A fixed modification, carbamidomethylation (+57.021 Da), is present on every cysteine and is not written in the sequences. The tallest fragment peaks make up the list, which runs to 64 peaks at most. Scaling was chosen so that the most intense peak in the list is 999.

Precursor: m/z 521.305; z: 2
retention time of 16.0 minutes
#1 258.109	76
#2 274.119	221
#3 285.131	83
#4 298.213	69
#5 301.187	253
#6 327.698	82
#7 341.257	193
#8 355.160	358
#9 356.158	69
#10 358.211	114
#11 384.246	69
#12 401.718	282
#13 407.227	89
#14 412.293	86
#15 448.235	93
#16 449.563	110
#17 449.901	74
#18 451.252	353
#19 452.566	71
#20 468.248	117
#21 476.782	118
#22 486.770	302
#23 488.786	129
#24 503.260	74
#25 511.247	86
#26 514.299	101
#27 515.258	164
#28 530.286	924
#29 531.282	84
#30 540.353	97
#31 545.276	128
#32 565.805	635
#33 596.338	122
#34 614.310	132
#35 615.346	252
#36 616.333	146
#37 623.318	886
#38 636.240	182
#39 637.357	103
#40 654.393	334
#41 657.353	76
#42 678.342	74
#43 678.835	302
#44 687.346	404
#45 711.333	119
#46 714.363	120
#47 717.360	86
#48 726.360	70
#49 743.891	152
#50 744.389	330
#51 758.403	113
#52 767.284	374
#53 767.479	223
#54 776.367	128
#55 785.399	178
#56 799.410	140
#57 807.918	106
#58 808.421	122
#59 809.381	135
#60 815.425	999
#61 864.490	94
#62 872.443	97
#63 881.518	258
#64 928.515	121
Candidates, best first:
* LLAETGVNPK, 0.90
Cleavages seen: 6 of 9 | Protein: Methyltransferase domain-containing protein (MXAN_6020, Q1CZL8) | Organism: Myxococcus xanthus | Order taken from the database: G6-V7, N8-K10
Ions assigned: y3 (358.211) | y5 (514.299) | y6 (615.346) | y7 (744.389) | y8 (815.425) | y9 (928.515) | b3 (298.213)

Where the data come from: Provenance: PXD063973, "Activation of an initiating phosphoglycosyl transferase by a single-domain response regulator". Origin (species): Myxococcus xanthus DK 1622. Recorded for this sample: strain: DK1622 background; material: cells. Digest: trypsin. Fragment spectra were generated by HCD and measured on Orbitrap Exploris 480.